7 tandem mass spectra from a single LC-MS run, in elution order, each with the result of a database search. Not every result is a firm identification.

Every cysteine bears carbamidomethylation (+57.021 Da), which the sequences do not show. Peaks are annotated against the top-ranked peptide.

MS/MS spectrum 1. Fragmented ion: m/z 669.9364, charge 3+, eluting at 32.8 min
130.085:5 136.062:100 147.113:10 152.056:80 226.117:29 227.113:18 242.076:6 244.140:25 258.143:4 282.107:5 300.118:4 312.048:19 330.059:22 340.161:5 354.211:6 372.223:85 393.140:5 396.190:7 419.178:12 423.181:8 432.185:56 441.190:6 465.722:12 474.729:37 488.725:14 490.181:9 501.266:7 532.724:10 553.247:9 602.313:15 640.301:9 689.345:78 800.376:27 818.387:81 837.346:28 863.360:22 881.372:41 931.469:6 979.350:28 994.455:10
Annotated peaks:
* 147.113 = y1 +K
* 372.223 = y3 +PQ
* 501.266 = y4 +E
* 602.313 = y5 +T
* 689.345 = y6 +S
* 818.387 = y7 +E
* 931.469 = y8 +I
* 244.140 = b2 +SR
* 130.085 = y1-NH3
* 258.143 = y2-NH3
* 354.211 = y3-H2O
* 800.376 = y7-H2O
* 227.113 = b2-NH3
* 640.301 = b6-H3PO4
* 979.350 = b9-H3PO4
* 490.181 = b9-H3PO4++
* 226.117 = internal PQ
Potential peptides:
* SRPTS(+79.97)EGS(+79.97)DIESTEPQK - weak
* SRPT(+79.97)SEGS(+79.97)DIESTEPQK - very weak
* SRPT(+79.97)S(+79.97)EGSDIESTEPQK - very weak

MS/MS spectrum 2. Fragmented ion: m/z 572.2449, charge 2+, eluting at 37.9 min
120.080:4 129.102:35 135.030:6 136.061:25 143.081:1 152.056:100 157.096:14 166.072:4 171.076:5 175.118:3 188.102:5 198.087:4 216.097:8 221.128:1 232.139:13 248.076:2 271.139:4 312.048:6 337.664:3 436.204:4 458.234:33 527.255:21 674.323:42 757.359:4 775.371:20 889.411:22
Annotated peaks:
* 175.118 = y1 +R
* 232.139 = y2 +G
* 458.234 = y4 +PE
* 157.096 = b2 +GV
* 271.139 = b3 +N
* 527.255 = y5-H3PO4
* 674.323 = y6-H3PO4
* 337.664 = y6-H3PO4++
* 775.371 = y7-H3PO4
* 889.411 = y8-H3PO4
* 129.102 = a2
* 188.102 = internal NT-CO
* 198.087 = internal NT-H2O
* 216.097 = internal NT
* 120.080 = F immonium
Potential peptides:
* GVNTFS(+79.97)PEGR - very strong

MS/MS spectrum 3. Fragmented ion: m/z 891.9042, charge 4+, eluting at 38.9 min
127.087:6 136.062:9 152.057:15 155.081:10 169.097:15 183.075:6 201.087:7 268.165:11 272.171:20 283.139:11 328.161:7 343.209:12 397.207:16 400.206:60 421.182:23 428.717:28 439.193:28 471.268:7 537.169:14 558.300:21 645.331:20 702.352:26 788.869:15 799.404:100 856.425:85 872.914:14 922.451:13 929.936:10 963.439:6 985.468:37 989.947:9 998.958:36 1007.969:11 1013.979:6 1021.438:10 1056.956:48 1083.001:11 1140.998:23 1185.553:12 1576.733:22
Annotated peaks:
* 272.171 = y2 +PR
* 343.209 = y3 +A
* 471.268 = y4 +Q
* 558.300 = y5 +S
* 645.331 = y6 +S
* 702.352 = y7 +G
* 799.404 = y8 +P
* 400.206 = y8++
* 856.425 = y9 +G
* 428.717 = y9++
* 985.468 = y10 +E
* 1185.553 = y12 +EA
* 537.169 = b5
* 1021.438 = b20++
* 1056.956 = b21++ +A
* 1140.998 = b23++ +PA
* 439.193 = b5-H3PO4
* 1007.969 = b21-H3PO4++
* 127.087 = internal PG-CO
* 155.081 = internal PG
* 169.097 = internal AP
* 183.075 = internal EA-H2O
* 201.087 = internal EA
* 268.165 = internal PAV
* 283.139 = internal PGQ
* 397.207 = internal PAVE
Potential peptides:
* SS(+79.97)PGQPEAGPEGAQERPSQAAPAVEAEGPGSSQAPR - moderate
* S(+79.97)SPGQPEAGPEGAQERPSQAAPAVEAEGPGSSQAPR - very weak

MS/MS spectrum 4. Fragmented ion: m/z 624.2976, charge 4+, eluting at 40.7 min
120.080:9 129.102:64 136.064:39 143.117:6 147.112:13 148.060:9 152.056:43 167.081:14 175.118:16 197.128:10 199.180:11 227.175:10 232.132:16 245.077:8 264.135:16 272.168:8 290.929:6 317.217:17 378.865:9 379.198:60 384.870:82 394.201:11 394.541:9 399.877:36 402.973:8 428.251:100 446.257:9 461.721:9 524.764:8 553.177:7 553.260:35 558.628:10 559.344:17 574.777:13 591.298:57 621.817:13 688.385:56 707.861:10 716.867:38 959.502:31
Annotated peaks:
* 147.112 = y1 +K
* 317.217 = y3 +GL
* 446.257 = y4 +E
* 559.344 = y5 +L
* 688.385 = y6 +E
* 959.502 = y9 +DGV
* 129.102 = y1-H2O
* 428.251 = y4-H2O
Potential peptides:
* KIKNENTEGS(+79.97)PQEDGVELEGLK - moderate
* KIKNENT(+79.97)EGSPQEDGVELEGLK - very weak

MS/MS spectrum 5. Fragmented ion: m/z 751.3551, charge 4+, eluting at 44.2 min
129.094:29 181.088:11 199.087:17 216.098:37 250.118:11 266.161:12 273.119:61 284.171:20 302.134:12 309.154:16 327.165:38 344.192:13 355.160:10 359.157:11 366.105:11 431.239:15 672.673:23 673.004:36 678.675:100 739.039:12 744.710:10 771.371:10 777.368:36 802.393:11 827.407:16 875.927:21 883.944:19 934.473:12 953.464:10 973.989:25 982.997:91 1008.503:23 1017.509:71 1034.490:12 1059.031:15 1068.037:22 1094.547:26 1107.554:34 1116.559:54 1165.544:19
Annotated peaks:
* 284.171 = y2 +HK
* 431.239 = y3 +F
* 1034.490 = y8
* 827.407 = y13++
* 883.944 = y14++ +L
* 934.473 = y15++ +T
* 982.997 = y16++ +P
* 1165.544 = y19++ +PTS(+79.97)
* 777.368 = y19+++
* 216.098 = b2 +TN
* 273.119 = b3 +G
* 266.161 = y2-H2O
* 973.989 = y16-H2O++
* 1017.509 = y17-H3PO4++
* 1068.037 = y18-H3PO4++
* 1116.559 = y19-H3PO4++
* 355.160 = b4-NH3
* 302.134 = internal VSD
* 359.157 = internal GVSD
* 366.105 = internal PTS(+79.97)
Potential peptides:
* TNGVSDVPTS(+79.97)PTLQRPTHMNQMVFHK - strong

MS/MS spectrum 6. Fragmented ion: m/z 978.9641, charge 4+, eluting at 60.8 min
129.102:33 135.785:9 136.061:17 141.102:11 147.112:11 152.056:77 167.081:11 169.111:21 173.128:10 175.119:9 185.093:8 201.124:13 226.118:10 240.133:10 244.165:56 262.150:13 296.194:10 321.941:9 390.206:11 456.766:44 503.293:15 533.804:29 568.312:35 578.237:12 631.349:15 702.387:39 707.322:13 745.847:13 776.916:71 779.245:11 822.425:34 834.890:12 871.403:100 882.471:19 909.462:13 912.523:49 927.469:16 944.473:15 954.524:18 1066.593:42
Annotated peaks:
* 175.119 = y1 +R
* 262.150 = y2 +S
* 390.206 = y3 +Q
* 503.293 = y4 +L
* 631.349 = y5 +Q
* 702.387 = y6 +A
* 912.523 = y8 +PL
* 456.766 = y8++
* 1066.593 = y10 +PG
* 533.804 = y10++
* 745.847 = y13++ +PCS(+79.97)
* 871.403 = y16++ +PPG
* 201.124 = b2 +VT
* 927.469 = b10
* 568.312 = y11-H3PO4++
* 822.425 = y16-H3PO4++
* 296.194 = b3-H2O
* 909.462 = b10-H2O
* 173.128 = a2
* 167.081 = internal PS-H2O
* 185.093 = internal PS
* 226.118 = internal PQ
* 240.133 = internal APA
Potential peptides:
* VTLEGPSATAPASS(+79.97)PGLAKPQMPPGPCS(+79.97)PGPLAQLQSR - moderate
* VTLEGPSATAPAS(+79.97)SPGLAKPQMPPGPCS(+79.97)PGPLAQLQSR - very weak

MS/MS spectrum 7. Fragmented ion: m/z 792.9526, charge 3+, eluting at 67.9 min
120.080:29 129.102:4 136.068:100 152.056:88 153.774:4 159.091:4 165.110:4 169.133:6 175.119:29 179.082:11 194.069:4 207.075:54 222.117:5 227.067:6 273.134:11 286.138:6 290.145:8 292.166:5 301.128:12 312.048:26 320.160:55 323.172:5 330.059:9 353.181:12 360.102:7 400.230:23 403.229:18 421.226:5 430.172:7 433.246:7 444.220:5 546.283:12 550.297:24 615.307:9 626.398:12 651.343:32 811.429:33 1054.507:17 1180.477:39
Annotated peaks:
* 175.119 = y1 +R
* 290.145 = y2 +D
* 403.229 = y3 +L
* 550.297 = y4 +F
* 651.343 = y5 +T
* 301.128 = b2 +NW
* 430.172 = b3 +E
* 1180.477 = y10-H3PO4
* 273.134 = a2
* 360.102 = internal DED
* 120.080 = F immonium
* 159.091 = W immonium
Potential peptides:
* NWEDEDFYDS(+79.97)DDDTFLDR - strong

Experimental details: The origin of the sample is Homo sapiens. Experimental condition: material: cancer cell line. Peptides were generated by digestion with trypsin. The measurements were made on Q Exactive Plus.